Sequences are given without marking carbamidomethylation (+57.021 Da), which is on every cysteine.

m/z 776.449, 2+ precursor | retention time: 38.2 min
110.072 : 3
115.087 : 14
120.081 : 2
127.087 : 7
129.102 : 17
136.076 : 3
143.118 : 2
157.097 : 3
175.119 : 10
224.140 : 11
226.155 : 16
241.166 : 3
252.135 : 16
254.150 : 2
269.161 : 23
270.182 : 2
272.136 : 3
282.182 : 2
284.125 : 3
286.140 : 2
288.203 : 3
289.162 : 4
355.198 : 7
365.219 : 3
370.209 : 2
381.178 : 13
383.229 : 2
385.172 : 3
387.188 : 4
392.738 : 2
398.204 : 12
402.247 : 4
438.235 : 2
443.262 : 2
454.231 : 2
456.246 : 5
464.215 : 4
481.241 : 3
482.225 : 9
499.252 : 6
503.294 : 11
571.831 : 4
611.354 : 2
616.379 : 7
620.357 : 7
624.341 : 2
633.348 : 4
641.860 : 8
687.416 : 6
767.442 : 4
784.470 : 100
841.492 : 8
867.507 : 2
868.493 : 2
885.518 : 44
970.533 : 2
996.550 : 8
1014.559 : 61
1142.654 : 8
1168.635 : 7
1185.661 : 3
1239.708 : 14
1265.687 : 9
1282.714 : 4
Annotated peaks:
y1: 175.119
y2: 289.162
y3: 402.247
y4: 503.294
y5: 616.379
y6: 687.416
y7: 784.470
y7++: 392.738
y8: 885.518
y8++: 443.262
y9: 1014.559
y10: 1142.654
y10++: 571.831
y11: 1239.708
y11++: 620.357
y2-NH3: 272.136
y8-H2O: 867.507
y8-NH3: 868.493
y9-H2O: 996.550
y11-H2O++: 611.354
a1: 115.087
p-H2O++: 767.442
int. PK: 226.155
int. PAL: 282.182
int. PKE: 355.198
int. TPAL: 383.229
int. PKET: 456.246
Best match: [Carbamyl]-VGIPKETPALTINR
Certainty: 0.95
Lower-ranked matches: VGIPK[Carbamyl]ETPALTINR - 0.05
Intensity explained: 62%; Bond coverage: 11 of 13; Protein match: 3-ketoacyl-CoA thiolase, mitochondrial (ACAA2, P42765); Neutral mass: 1550.883 Da; Order not fixed by the main ion series: V1-I3

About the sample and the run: The biological material was derived from Homo sapiens. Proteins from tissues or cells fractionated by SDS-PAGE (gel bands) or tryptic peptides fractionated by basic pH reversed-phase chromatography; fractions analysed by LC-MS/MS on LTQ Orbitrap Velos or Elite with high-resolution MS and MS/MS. The sample: clinical group: histologically normal; time: adult; material: CD4+ T cells; extract: SDS-PAGE gel protein fractionation; method: gel fractionation, LTQ Orbitrap Velos; fraction: 24. Digestion of the proteins employed trypsin. Peptide fragmentation: HCD.